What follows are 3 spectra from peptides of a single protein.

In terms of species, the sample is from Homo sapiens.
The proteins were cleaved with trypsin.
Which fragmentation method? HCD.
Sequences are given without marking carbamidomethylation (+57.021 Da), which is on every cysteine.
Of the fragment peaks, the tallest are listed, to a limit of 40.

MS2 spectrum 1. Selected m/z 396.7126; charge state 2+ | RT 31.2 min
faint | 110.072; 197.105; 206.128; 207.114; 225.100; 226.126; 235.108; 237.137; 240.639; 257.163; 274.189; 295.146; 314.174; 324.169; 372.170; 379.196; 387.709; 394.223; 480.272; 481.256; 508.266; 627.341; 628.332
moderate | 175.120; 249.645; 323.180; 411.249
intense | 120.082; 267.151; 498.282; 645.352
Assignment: FFSHVR
Posterior probability: 99%
Peak identities: 110.072 (H immonium), 120.082 (F immonium), 175.120 (y1), 197.105 (int. SH-CO), 207.114 (int. FS-CO), 225.100 (int. SH), 235.108 (int. FS), 237.137 (int. HV), 240.639 (y4-H2O++), 249.645 (y4++), 257.163 (y2-NH3), 267.151 (a2), 274.189 (y2), 295.146 (b2), 314.174 (y5-H2O++), 323.180 (y5++), 324.169 (int. SHV), 372.170 (int. FSH), 387.709 (precursor-H2O++), 394.223 (y3-NH3), 411.249 (y3), 480.272 (y4-H2O), 481.256 (y4-NH3), 498.282 (y4), 627.341 (y5-H2O), 645.352 (y5)

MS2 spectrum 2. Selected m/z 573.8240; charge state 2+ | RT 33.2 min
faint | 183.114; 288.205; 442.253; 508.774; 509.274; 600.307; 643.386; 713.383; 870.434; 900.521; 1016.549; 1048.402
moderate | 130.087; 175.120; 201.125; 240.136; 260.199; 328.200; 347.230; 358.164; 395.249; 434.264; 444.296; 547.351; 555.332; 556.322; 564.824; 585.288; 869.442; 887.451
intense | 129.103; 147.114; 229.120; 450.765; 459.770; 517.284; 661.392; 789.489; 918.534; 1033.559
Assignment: IDEKNLSSIK
Posterior probability: 99%
Peak identities: 129.103 (y1-H2O), 130.087 (y1-NH3), 147.114 (y1), 201.125 (a2), 229.120 (b2), 260.199 (y2), 347.230 (y3), 358.164 (b3), 395.249 (y7++), 434.264 (y4), 450.765 (y8-H2O++), 459.770 (y8++), 508.774 (y9-NH3++), 509.274 (y9-NH3++ M+1), 517.284 (y9++), 547.351 (y5), 564.824 (precursor-H2O++), 600.307 (b5), 643.386 (y6-H2O), 661.392 (y6), 713.383 (b6), 789.489 (y7), 869.442 (b8-H2O), 870.434 (b8-NH3), 887.451 (b8), 900.521 (y8-H2O), 918.534 (y8), 1033.559 (y9)

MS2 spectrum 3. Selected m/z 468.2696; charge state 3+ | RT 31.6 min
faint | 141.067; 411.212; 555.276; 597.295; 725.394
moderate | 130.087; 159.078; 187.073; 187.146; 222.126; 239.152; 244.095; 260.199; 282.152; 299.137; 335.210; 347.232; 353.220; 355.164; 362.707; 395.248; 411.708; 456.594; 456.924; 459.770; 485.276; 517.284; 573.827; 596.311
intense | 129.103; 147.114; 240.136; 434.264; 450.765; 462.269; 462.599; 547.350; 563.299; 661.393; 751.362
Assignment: QKIDEKNLSSIK
Posterior probability: 99%
Peak identities: 129.103 (y1-H2O), 130.087 (y1-NH3), 147.114 (y1), 239.152 (b2-H2O), 240.136 (b2-NH3), 260.199 (y2), 347.232 (y3), 353.220 (b3-NH3), 362.707 (b6-H2O++), 395.248 (y7++), 434.264 (y4), 450.765 (y8-H2O++), 459.770 (y8++), 462.269 (precursor-H2O+++), 462.599 (precursor-NH3+++), 485.276 (b4), 517.284 (y9++), 547.350 (y5), 563.299 (b10-H2O++), 573.827 (y10++), 596.311 (b5-H2O), 597.295 (b5-NH3), 661.393 (y6), 725.394 (b6-NH3)

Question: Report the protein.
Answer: Purine nucleoside phosphorylase LACC1 (LACC1, Q8IV20).

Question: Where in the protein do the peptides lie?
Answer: QKIDEKNLSSIK (93-104), IDEKNLSSIK (95-104), FFSHVR (409-414).

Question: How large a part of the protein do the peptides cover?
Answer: They account for 18 of the protein's 430 residues (4%).